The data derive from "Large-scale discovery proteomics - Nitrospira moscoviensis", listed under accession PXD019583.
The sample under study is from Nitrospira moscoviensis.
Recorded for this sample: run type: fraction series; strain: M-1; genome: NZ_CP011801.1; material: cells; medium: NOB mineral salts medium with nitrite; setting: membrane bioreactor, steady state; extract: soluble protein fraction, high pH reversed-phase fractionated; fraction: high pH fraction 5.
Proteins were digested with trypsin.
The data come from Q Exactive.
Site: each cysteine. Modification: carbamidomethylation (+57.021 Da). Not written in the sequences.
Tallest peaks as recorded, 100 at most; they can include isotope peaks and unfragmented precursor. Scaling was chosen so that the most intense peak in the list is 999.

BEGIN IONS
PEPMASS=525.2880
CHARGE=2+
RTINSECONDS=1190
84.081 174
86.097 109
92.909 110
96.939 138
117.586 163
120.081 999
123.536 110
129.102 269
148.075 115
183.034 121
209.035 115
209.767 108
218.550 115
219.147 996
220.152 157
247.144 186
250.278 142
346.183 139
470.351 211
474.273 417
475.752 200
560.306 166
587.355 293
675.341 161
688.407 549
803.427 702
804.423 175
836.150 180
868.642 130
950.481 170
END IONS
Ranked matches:
1) VFDTLGNRK (very high)
Mods: none; Formula: C46H76N14O14; Calculated monoisotopic mass: 1048.5665 Da; Intensity explained: 69%; Cleavages seen: 5 of 8; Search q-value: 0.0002; Protein match: Putative Sulfite reductase, contains SirA-like domain (NITMOv2_0334, A0A0K2G838); Organism: Nitrospira moscoviensis; Observed mass: 1048.561 Da
Marked peaks:
imm(K-NH3)	84.081
imm(L/I)	86.097
imm(F)	120.081
y1-H2O	129.102
a2	219.147
a2+i	220.152
b2	247.144
y4	474.273
y8^2	475.752
y5	587.355
y6	688.407
y7	803.427
y7+i	804.423